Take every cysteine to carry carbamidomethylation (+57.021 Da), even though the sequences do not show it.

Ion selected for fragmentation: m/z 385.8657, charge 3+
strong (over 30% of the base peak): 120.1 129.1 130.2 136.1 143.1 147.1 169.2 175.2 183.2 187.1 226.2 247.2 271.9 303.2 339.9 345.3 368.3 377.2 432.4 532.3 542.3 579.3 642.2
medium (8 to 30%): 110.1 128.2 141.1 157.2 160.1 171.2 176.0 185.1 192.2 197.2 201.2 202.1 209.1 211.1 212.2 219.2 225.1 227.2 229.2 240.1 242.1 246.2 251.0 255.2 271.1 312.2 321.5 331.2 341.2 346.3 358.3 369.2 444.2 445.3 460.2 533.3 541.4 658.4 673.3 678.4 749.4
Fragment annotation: 120.1 is immonium F | 136.1 is immonium Y | 175.2 is y1 | 579.3 is y4 | 432.4 is y3 | 303.2 is y2 | 339.9 is y5^2+ | 157.2 is y1-H2O | 678.4 is y5
Peptide candidates:
- QYGEVFEKR - secure, 99%
Elemental formula: C52H78N14O16; Monoisotopic mass: 1154.5720 Da; Precursor mass error: +2.8 ppm; Share of listed intensity explained: 22%; Cleavages seen: 5 of 8

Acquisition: Material from Salmonella phage SPN3US was analysed. Recorded for this sample: material: cells; medium: M9CA medium with glucose. The peptides result from digestion with trypsin. Instrument of acquisition: Orbitrap Fusion Lumos. Low-resolution MS/MS; allow 0.5 m/z on fragment masses.